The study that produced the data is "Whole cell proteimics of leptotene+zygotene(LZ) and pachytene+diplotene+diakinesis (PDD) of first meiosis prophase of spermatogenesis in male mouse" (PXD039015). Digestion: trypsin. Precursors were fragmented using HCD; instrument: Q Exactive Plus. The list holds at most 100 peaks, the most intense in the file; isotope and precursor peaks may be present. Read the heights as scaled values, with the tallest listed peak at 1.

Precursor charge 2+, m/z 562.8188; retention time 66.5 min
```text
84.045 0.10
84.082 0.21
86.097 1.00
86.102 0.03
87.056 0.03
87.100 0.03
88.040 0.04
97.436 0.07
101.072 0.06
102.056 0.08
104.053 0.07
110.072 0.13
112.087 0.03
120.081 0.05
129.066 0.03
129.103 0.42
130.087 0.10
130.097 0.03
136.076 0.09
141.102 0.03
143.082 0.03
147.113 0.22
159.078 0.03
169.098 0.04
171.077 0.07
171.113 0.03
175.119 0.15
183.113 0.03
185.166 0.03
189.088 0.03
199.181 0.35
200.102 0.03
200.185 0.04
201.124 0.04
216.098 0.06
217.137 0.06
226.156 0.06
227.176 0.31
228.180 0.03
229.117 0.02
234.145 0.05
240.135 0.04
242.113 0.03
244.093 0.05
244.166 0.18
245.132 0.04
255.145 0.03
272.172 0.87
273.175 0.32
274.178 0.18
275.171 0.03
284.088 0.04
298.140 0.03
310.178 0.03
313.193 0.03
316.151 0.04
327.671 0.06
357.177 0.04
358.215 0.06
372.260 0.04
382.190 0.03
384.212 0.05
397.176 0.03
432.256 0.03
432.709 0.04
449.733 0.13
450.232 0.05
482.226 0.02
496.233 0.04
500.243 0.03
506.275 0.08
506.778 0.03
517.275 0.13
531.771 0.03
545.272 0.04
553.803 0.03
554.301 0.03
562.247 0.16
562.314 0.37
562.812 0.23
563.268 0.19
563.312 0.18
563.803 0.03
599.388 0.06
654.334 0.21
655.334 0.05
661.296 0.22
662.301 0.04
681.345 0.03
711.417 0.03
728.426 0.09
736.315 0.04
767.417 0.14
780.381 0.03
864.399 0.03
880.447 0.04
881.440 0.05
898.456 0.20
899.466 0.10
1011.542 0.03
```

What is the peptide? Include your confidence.
LLMLHNQQK
Probability: 0.99

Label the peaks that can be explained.
84.045: Imm-Q-NH3
84.082: Imm-K-NH3
86.097: Imm-L/I
87.056: Imm-N
87.100: Imm-L/I 13C
101.072: Imm-Q
104.053: Imm-M
110.072: Imm-H
129.103: y1-H2O
130.087: y1-NH3
147.113: y1
199.181: a2
200.185: a2 13C
217.137: int. LM-CO
227.176: b2
228.180: b2 13C
245.132: int. LM
275.171: y2
327.671: y5++
358.215: b3
382.190: int. MLH
384.212: y6++
449.733: y7++
450.232: y7++ 13C
496.233: int. MLHN
500.243: y4-NH3
506.275: y8++
506.778: y8++ 13C
517.275: y4
654.334: y5
655.334: y5 13C
767.417: y6
881.440: y7-NH3
898.456: y7
899.466: y7 13C
1011.542: y8

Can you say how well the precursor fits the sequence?
The m/z calculates to 562.8159, so the error is +5.2 ppm.

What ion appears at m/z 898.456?
The ion observed at m/z 898.456 is y7. It represents the last 7 residues (MLHNQQK), charge 1+.

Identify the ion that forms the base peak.
At m/z 86.097 the ion is Imm-L/I, which denotes the immonium ion of leucine or isoleucine.

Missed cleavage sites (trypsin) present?
No, none.